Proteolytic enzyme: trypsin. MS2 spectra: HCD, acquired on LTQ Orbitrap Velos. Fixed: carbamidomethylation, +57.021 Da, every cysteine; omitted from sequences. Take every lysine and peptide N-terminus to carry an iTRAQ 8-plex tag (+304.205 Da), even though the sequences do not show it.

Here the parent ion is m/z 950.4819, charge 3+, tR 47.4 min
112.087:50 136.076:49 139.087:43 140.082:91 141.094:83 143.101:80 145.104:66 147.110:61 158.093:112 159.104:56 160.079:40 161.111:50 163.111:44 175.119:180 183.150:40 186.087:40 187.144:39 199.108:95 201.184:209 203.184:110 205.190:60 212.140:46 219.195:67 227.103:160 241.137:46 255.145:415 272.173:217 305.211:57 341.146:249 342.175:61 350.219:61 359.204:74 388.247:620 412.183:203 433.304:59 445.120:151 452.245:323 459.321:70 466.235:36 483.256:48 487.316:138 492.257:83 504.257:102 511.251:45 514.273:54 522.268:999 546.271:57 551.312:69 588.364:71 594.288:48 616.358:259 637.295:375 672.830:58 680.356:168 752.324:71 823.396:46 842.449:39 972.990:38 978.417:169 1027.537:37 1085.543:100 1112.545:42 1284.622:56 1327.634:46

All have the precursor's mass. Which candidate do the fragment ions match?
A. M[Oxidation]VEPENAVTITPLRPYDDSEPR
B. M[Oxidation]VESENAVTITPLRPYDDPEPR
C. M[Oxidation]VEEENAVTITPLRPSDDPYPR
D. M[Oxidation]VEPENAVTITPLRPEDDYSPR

Option D, M[Oxidation]VEPENAVTITPLRPEDDYSPR.

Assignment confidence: high
Fragment matches:
| m/z | ion |
|---|---|
| 522.268 | y4 |
| 255.145 | y2-NH3 |
| 637.295 | y5 |
| 452.245 | b1 |
| 616.358 | b3-CH4SO |
| 341.146 | int PEN |
| 272.173 | y2 |
| 412.183 | int PENA |
| 175.119 | y1 |
| 978.417 | y8 |
| 680.356 | b3 |
| 227.103 | int EP |
| 487.316 | b2-CH4SO |
| 158.093 | y1-NH3 |
| 504.257 | y4-H2O |
| 1085.543 | y19 2+ |
| 199.108 | int TP |
| 359.204 | y3 |
| 752.324 | y6 |
| 551.312 | b2 |
| 342.175 | y3-NH3 |
| 672.830 | y11 2+ |
| 305.211 | cleaved tag |
| 112.087 | imm R-NH3 |
| 136.076 | imm Y |
| 1327.634 | y11-NH3 |
| 511.251 | int PENAV |
| 186.087 | int NA |
| 842.449 | b5-CH4SO |
| 1027.537 | b7-CH4SO |